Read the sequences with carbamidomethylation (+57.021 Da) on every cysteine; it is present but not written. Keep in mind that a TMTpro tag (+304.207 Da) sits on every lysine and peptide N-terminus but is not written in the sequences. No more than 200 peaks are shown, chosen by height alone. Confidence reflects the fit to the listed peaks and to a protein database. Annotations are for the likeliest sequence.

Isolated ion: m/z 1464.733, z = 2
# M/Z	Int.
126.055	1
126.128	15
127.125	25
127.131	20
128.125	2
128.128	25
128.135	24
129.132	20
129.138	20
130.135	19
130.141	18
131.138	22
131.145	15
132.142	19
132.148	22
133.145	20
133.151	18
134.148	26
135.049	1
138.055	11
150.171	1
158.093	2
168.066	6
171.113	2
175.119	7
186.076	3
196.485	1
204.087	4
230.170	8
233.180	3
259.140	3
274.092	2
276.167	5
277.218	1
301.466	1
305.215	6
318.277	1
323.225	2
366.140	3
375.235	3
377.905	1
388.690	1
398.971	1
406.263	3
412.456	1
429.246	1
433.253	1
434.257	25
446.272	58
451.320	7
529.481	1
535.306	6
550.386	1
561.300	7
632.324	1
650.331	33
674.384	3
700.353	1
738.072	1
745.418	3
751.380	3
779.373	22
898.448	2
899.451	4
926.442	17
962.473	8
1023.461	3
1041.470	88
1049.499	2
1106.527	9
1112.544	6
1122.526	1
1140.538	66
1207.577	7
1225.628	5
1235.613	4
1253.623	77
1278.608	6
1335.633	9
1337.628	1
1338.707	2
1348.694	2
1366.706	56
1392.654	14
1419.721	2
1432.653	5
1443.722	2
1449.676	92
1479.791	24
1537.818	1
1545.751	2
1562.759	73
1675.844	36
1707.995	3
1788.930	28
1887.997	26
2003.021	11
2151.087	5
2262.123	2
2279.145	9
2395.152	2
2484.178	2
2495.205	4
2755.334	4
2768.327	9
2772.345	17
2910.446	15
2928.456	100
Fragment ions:
* 126.128 = reporter
* 127.125 = reporter
* 127.131 = reporter
* 128.125 = reporter
* 128.128 = reporter
* 128.135 = reporter
* 129.132 = reporter
* 129.138 = reporter
* 130.135 = reporter
* 130.141 = reporter
* 131.138 = reporter
* 131.145 = reporter
* 132.142 = reporter
* 132.148 = reporter
* 133.145 = reporter
* 133.151 = reporter
* 134.148 = reporter
* 158.093 = y1-NH3
* 171.113 = IG internal
* 175.119 = y1
* 259.140 = y2-NH3
* 276.167 = y2
* 305.215 = tag ion
* 375.235 = y3
* 406.263 = a1
* 429.246 = y4-NH3
* 434.257 = b1
* 446.272 = y4
* 535.306 = b2
* 561.300 = y5
* 632.324 = b3-H2O
* 650.331 = b3
* 674.384 = y6
* 745.418 = y7
* 751.380 = a4
* 779.373 = b4
* 898.448 = a5
* 926.442 = b5
* 962.473 = y9
* 1023.461 = b6-H2O
* 1041.470 = b6
* 1049.499 = y10
* 1106.527 = y11
* 1112.544 = a7
* 1122.526 = b7-H2O
* 1140.538 = b7
* 1207.577 = y12
* 1225.628 = a8
* 1235.613 = b8-H2O
* 1253.623 = b8
* 1278.608 = y13
* 1335.633 = y14
* 1338.707 = a9
* 1348.694 = b9-H2O
* 1366.706 = b9
* 1392.654 = y15
* 1432.653 = y16-NH3
* 1449.676 = y16
* 1479.791 = b10
* 1562.759 = y17
* 1675.844 = y18
* 1788.930 = y19
* 1887.997 = y20
* 2003.021 = y21
* 2262.123 = y23-NH3
* 2279.145 = y23
* 2495.205 = y25
* 2928.456 = p
First choice: ETDEFDVLIIGGGATGSGCALDAVTR (prob. 99%)
Modified residues: only the fixed ones | Formula: C118[13C]7H203N31[15N]2O45S | Calculated monoisotopic mass: 2927.4507 Da | Share of listed intensity explained: 91% | Bonds covered: 24 of 25 | Taxon: Python bivittatus | Order taken from the database: G18-C19

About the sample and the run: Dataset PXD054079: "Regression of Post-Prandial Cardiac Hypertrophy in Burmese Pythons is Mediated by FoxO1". Biological source: Python bivittatus. Experimental condition: material: heart ventricle tissue; mixed: pooled feeding timepoints (TMT multiplex). The proteins underwent trypsin digestion. What were the spectra measured on? Q Exactive HF-X. The software merged each recognised isotope cluster into one peak at charge 1.